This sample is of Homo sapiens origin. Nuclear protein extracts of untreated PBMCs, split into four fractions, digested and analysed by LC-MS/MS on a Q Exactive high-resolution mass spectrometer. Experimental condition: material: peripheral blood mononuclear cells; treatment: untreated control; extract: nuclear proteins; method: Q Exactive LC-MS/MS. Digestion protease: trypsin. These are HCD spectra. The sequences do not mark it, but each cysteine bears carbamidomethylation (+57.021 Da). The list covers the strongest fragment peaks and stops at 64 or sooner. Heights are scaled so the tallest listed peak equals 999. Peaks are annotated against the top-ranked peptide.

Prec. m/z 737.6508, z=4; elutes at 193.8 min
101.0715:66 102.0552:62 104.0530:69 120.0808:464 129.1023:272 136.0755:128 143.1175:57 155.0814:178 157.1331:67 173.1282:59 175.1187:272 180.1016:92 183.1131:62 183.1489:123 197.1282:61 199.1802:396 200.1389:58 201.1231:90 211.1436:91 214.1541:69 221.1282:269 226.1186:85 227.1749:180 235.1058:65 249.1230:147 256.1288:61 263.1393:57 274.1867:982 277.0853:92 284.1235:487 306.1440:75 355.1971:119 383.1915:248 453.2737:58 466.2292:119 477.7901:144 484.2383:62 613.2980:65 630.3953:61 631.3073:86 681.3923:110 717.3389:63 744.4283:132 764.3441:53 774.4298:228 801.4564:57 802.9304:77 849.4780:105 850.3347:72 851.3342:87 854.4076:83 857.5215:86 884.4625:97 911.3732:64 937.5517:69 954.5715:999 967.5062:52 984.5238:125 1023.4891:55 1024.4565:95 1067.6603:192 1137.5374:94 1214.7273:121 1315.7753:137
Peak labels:
102.0552 → imm. E
104.0530 → imm. M
120.0808 → imm. F
155.0814 → int(PG)
173.1282 → int(VT-CO)
175.1187 → y1
183.1131 → int(VT-H2O)
183.1489 → int(LP-CO)
199.1802 → a2
201.1231 → int(VT)
211.1436 → int(LP)
221.1282 → int(TF-CO)
227.1749 → b2
249.1230 → int(TF)
274.1867 → y2
284.1235 → int(PGE)
383.1915 → int(PGEV)
477.7901 → y8^2+
484.2383 → int(PGEVT)
630.3953 → y5
631.3073 → int(PGEVTF)
681.3923 → int(PLNKLD)
744.4283 → y6
849.4780 → y15^2+
857.5215 → y7
937.5517 → y8-NH3
954.5715 → y8
1023.4891 → b8
1067.6603 → y9
1137.5374 → b9
1214.7273 → y10
1315.7753 → y11
Candidates, best first:
1) ILMEFNKM[+15.9949]NLPGEVTFLPLNKLDVR - 50%
2) ILM[+15.9949]EFNKMNLPGEVTFLPLNKLDVR - 45%
The peaks do not settle the modification site.
Protein: Structural maintenance of chromosomes protein 3 (SMC3, Q9UQE7); Protein's organism: Homo sapiens; Precursor neutral mass: 2946.574 Da